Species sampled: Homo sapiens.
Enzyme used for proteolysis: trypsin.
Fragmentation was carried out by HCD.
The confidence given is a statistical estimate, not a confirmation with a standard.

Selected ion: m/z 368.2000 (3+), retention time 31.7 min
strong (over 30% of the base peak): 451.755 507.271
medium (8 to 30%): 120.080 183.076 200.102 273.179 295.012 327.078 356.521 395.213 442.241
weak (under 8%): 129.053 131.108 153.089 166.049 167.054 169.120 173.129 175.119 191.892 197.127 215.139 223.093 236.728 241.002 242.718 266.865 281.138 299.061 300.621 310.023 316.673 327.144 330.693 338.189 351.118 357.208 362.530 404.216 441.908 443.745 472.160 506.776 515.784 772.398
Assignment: AQIEDTLRR selected as M+1
Conf.: good
Next best: none
PTMs: none; Calculated monoisotopic mass: 1100.5938 Da; Explained intensity: 65%; Bonds covered: 6 of 8; From protein: Coiled-coil domain-containing protein 124 (CCDC124, Q96CT7); Position in protein: 98-106; Species: Homo sapiens; Precursor neutral mass: 1101.578 Da (M+1 peak)
Fragment assignments: y1 = 175.12; y4²⁺ = 273.18; y5²⁺ = 330.69; y6²⁺ = 395.21; y7²⁺ = 451.76; y8²⁺ = 515.78; b2 = 200.10; y6-NH3 = 772.40; y8-H2O²⁺ = 506.78; y8-NH3²⁺ = 507.27; b2-NH3 = 183.08; internal-TL-H2O = 197.13; internal-TL = 215.14